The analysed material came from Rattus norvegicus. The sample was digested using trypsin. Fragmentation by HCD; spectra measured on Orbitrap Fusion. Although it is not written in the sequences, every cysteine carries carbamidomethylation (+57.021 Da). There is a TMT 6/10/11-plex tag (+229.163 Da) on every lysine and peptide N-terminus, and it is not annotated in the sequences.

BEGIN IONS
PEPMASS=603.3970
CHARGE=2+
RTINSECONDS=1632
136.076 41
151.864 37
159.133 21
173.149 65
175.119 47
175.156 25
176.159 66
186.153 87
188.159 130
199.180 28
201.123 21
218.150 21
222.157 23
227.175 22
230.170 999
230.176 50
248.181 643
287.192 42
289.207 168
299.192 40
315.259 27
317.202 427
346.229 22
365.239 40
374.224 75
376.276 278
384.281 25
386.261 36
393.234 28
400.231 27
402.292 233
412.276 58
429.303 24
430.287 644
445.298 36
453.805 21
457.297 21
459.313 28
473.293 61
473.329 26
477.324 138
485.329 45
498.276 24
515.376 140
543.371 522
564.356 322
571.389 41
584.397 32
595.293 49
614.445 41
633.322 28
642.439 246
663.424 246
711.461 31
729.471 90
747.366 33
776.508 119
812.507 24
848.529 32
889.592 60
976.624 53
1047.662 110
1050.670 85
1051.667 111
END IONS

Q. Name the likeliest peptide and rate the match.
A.
1. SLIVSTK, almost certain, 99%

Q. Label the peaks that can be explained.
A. int LI-28 = 199.180, int LI = 227.175, whole tag = 230.170, a1 = 289.207, b1 = 317.202, y1 = 376.276, a2 = 402.292, b2-18 = 412.276, b2 = 430.287, y6^2+ = 445.298, y2-18 = 459.313, y2 = 477.324, a3 = 515.376, b3 = 543.371, y3 = 564.356, a4 = 614.445, b4 = 642.439, y4 = 663.424, b5-18 = 711.461, b5 = 729.471, y5 = 776.508, b6-18 = 812.507, y6 = 889.592

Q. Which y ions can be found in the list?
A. y1, y2, y3, y4, y5 and y6.

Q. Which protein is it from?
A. WD repeat and FYVE domain-containing protein 3 (Wdfy3, A0A8I6A7K7), residues 1149 to 1155 (other genes whose proteins hold it: 1).

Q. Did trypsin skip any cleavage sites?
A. None present.